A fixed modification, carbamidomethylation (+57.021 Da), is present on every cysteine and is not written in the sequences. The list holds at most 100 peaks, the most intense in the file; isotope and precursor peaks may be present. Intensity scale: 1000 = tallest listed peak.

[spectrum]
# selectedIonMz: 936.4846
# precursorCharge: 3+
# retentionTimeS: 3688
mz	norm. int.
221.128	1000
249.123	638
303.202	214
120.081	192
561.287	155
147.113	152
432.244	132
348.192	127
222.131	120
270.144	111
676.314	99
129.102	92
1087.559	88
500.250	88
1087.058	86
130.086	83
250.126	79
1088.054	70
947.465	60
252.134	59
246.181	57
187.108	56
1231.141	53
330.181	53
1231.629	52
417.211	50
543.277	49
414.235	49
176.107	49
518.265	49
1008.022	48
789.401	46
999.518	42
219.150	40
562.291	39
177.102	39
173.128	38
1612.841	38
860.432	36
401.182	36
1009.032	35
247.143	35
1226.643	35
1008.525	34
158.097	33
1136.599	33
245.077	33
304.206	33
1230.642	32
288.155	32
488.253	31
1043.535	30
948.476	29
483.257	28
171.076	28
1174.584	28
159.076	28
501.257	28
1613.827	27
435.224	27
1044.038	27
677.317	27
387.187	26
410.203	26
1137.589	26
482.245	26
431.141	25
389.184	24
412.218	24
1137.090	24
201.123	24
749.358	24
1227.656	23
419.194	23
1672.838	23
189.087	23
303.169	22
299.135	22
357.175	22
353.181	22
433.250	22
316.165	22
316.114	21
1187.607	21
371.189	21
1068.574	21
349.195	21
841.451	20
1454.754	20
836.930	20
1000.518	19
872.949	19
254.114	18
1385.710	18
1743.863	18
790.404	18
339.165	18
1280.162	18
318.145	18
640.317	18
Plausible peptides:
1. TFVSTVSAGTLAGLRGDQVSALDEEGVK 99%
PTMs: none
Formula: C120H199N33O44
Theoretical neutral mass: 2806.4349 Da
Precursor mass error: -1.0 ppm
Matched intensity: 82%
Backbone bonds with an ion: 18 of 27
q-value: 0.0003
Fragment matches: [(120.08, "Imm-F"), (129.10, "y1-H2O"), (130.09, "y1-NH3"), (147.11, "y1"), (159.08, "int. SA"), (171.08, "int. ST-H2O"), (173.13, "int. TV-CO"), (187.11, "int. VS"), (189.09, "int. ST"), (201.12, "int. TV"), (219.15, "int. FV-CO"), (221.13, "a2"), (222.13, "a2 13C"), (245.08, "int. DE"), (246.18, "y2"), (247.14, "int. FV"), (249.12, "b2"), (250.13, "b2 13C"), (270.14, "int. VST-H2O"), (288.16, "int. VST"), (303.20, "y3"), (304.21, "y3 13C"), (316.11, "int. EEG"), (330.18, "b3-H2O"), (348.19, "b3"), (349.20, "b3 13C"), (387.19, "int. SALD"), (414.24, "y4-H2O"), (417.21, "b4-H2O"), (431.14, "int. DEEG"), (432.24, "y4"), (433.25, "y4 13C"), (435.22, "b4"), (518.27, "b5-H2O"), (543.28, "y5-H2O"), (561.29, "y5"), (562.29, "y5 13C"), (676.31, "y6"), (677.32, "y6 13C"), (789.40, "y7"), (790.40, "y7 13C"), (836.93, "y16++"), (860.43, "y8"), (872.95, "b18-NH3++"), (947.47, "y9"), (948.48, "y9 13C"), (999.52, "y20-NH3++"), (1008.02, "y20++"), (1008.53, "y20++ 13C"), (1009.03, "y20++ 13C2"), (1043.54, "y21++"), (1044.04, "y21++ 13C"), (1087.06, "y22++"), (1087.56, "y22++ 13C"), (1088.05, "y22++ 13C2"), (1136.60, "y23++"), (1174.58, "y11"), (1230.64, "y25++"), (1231.14, "y25++ 13C"), (1280.16, "y26++"), (1672.84, "y16")]

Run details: The study's record names Lodderomyces parapsilosis and Planoprotostelium fungivorum. Recorded for this sample: material: amoeba trophozoite cytoplasmic granules; medium: 2 mM phosphate buffer with Candida parapsilosis as food; extract: 2% acetic acid extract of membrane pellet, 10 kDa concentrated. The peptides come from proteins digested with trypsin. Instrument | Q Exactive HF.